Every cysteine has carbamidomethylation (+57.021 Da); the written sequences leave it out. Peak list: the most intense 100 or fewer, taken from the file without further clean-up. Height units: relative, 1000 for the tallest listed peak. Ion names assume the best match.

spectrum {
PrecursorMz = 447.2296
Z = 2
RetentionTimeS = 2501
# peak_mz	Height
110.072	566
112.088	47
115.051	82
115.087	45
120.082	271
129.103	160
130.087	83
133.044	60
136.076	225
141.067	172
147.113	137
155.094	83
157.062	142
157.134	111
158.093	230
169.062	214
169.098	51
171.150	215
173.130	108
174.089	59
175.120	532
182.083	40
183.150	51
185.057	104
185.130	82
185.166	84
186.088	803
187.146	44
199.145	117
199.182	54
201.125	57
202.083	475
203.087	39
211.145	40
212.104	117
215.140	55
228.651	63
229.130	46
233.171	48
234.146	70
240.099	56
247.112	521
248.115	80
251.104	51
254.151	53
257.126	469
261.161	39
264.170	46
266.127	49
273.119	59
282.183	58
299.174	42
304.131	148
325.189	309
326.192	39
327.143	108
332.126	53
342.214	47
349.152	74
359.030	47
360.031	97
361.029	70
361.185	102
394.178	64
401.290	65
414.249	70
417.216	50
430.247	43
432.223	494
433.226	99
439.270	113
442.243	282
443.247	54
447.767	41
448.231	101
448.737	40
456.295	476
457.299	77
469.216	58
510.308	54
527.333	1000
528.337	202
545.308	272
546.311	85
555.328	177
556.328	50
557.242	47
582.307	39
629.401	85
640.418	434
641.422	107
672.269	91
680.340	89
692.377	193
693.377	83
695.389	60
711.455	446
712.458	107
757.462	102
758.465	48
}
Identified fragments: 175.120: y1 +R | 361.185: y3 +AD | 432.223: y4 +A | 545.308: y5 +L | 692.377: y6 +F | 202.083: b2 +SN | 349.152: b3 +F | 158.093: y1-NH3 | 273.119: y2-NH3 | 185.057: b2-NH3 | 332.126: b3-NH3 | 174.089: a2 | 112.088: imm(R-NH3) | 120.082: imm(F) | 203.087: b2 13C | 433.226: y4 13C | 546.311: y5 13C | 693.377: y6 13C
Top hit: SNFLAADR
Estimated confidence: confident, 99%
Modified residues: none
Chemical formula: C38H60N12O13
Monoisotopic mass: 892.4403 Da
Mass error: +4.9 ppm
Species: Candida albicans
Precursor neutral mass: 892.445 Da

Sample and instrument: Species sampled: Candida albicans. Sample details: material: isolated mitochondria; extract: FASP trypsin digest. The digest was prepared with trypsin. Measured on LTQ Orbitrap Elite (HCD).